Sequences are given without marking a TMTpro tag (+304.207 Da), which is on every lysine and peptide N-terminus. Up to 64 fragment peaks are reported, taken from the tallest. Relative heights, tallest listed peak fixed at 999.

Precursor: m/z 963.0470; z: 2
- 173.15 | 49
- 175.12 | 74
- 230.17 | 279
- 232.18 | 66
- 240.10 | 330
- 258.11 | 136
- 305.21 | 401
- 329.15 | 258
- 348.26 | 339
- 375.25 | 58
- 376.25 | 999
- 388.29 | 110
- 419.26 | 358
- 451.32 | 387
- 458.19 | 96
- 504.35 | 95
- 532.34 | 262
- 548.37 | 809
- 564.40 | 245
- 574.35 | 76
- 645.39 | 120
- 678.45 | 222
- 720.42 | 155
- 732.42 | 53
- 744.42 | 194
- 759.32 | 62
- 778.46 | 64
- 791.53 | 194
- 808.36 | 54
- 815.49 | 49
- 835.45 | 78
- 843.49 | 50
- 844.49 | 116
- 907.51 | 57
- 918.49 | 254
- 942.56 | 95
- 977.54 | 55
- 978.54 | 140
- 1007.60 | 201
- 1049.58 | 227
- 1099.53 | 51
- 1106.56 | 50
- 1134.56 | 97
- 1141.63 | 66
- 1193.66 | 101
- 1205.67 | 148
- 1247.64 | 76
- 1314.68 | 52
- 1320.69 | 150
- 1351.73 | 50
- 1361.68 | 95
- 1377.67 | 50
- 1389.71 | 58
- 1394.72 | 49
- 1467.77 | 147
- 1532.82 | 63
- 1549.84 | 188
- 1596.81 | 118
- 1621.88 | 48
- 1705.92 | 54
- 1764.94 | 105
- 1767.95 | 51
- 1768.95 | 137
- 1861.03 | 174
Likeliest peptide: APTASADSELNLK (near certain, 99%)
Modifications: only the fixed ones
Mass error: +1.7 ppm
Intensity explained: 42%
Species: Mus musculus
Observed mass: 1924.079 Da
Fragment ions:
- 173.15 | 49 <?>
- 175.12 | 74 <?>
- 230.17 | 279 <?>
- 232.18 | 66 <?>
- 240.10 | 330 <?>
- 258.11 | 136 <?>
- 305.21 | 401 <tag ion>
- 329.15 | 258 <?>
- 348.26 | 339 <a1>
- 375.25 | 58 <?>
- 376.25 | 999 <b1>
- 388.29 | 110 <?>
- 419.26 | 358 <?>
- 451.32 | 387 <y1>
- 458.19 | 96 <?>
- 504.35 | 95 <?>
- 532.34 | 262 <?>
- 548.37 | 809 <?>
- 564.40 | 245 <y2>
- 574.35 | 76 <b3>
- 645.39 | 120 <b4>
- 678.45 | 222 <y3>
- 720.42 | 155 <?>
- 732.42 | 53 <b5>
- 744.42 | 194 <?>
- 759.32 | 62 <?>
- 778.46 | 64 <?>
- 791.53 | 194 <y4>
- 808.36 | 54 <?>
- 815.49 | 49 <?>
- 835.45 | 78 <?>
- 843.49 | 50 <?>
- 844.49 | 116 <?>
- 907.51 | 57 <?>
- 918.49 | 254 <b7>
- 942.56 | 95 <?>
- 977.54 | 55 <?>
- 978.54 | 140 <?>
- 1007.60 | 201 <y6>
- 1049.58 | 227 <?>
- 1099.53 | 51 <?>
- 1106.56 | 50 <a9>
- 1134.56 | 97 <b9>
- 1141.63 | 66 <?>
- 1193.66 | 101 <y8>
- 1205.67 | 148 <?>
- 1247.64 | 76 <b10>
- 1314.68 | 52 <?>
- 1320.69 | 150 <?>
- 1351.73 | 50 <y10>
- 1361.68 | 95 <b11>
- 1377.67 | 50 <?>
- 1389.71 | 58 <?>
- 1394.72 | 49 <?>
- 1467.77 | 147 <?>
- 1532.82 | 63 <y12-NH3>
- 1549.84 | 188 <y12>
- 1596.81 | 118 <?>
- 1621.88 | 48 <?>
- 1705.92 | 54 <?>
- 1764.94 | 105 <?>
- 1767.95 | 51 <?>
- 1768.95 | 137 <?>
- 1861.03 | 174 <?>

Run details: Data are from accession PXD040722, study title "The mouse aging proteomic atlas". The sample was prepared from Mus musculus. Proteolysis: trypsin. MS/MS acquired on Orbitrap Fusion Lumos.